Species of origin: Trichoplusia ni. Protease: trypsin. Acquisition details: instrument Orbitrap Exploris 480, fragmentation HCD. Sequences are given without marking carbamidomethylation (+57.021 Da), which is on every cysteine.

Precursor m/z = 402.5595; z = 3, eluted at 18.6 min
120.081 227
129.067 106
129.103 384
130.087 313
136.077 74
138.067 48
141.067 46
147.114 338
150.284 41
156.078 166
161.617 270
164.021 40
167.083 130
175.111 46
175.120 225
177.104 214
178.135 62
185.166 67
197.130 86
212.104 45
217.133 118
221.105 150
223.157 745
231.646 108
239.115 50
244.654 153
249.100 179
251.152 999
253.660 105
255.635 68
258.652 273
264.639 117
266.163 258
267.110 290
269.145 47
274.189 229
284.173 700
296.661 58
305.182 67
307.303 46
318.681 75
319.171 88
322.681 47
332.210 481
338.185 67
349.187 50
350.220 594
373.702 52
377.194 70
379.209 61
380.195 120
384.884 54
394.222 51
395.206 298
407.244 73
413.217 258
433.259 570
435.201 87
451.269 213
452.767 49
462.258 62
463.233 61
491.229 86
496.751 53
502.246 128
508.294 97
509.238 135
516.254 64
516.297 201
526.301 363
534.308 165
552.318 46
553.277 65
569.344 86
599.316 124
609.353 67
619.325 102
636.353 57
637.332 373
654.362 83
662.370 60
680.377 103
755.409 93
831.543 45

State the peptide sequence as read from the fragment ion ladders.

The neutral mass calculated from the precursor m/z 402.5595 and charge 3+ is 1204.657 Da.

y ladder as read from the C-terminus, with water plus a proton (19.018) as the base:
y1 147.114: +128.096 = K
y2 284.173: +137.059 = H
y3 413.217: +129.044 = E
y4 526.301: +113.084 = L/I
y5 654.362: +128.061 = Q
y6 755.409: +101.047 = T
From the last y ion up to MH+: 450.25 = a gap, left open

b series, read from the N-terminus, beginning at a proton (1.007):
b2 251.152: +250.145 = a mass that would fit H + L/I
b3 350.220: +99.068 = V
b4 451.269: +101.049 = T
b5 552.318: +101.049 = T
b6 680.377: +128.059 = Q

From these steps alone: <250.145>VTTQLEHK. L is written for L/I.

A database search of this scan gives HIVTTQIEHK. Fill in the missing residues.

HI weighs 250.143, for the gap of 250.145.
Total: 1204.656 Da calculated, 1204.657 Da from the precursor.

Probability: 99%
Fragment annotation:
y1 147.114
y2 284.173
y3 413.217
y4 526.301
y5 654.362
y6 755.409
b2 251.152
b3 350.220
b4 451.269
b5 552.318
b6 680.377
y1-H2O 129.103
y1-NH3 130.087
y2-H2O 266.163
y3-H2O 395.206
y4-H2O 508.294
y5-H2O 636.353
y5-NH3 637.332
y5-H2O++ 318.681
y5-NH3++ 319.171
b3-H2O 332.210
b4-H2O 433.259
b4-H2O++ 217.133
b5-H2O 534.308
b6-H2O 662.370
a2 223.157
int. EH-CO 239.115
int. EH-H2O 249.100
int. EH 267.110
int. IEH 380.195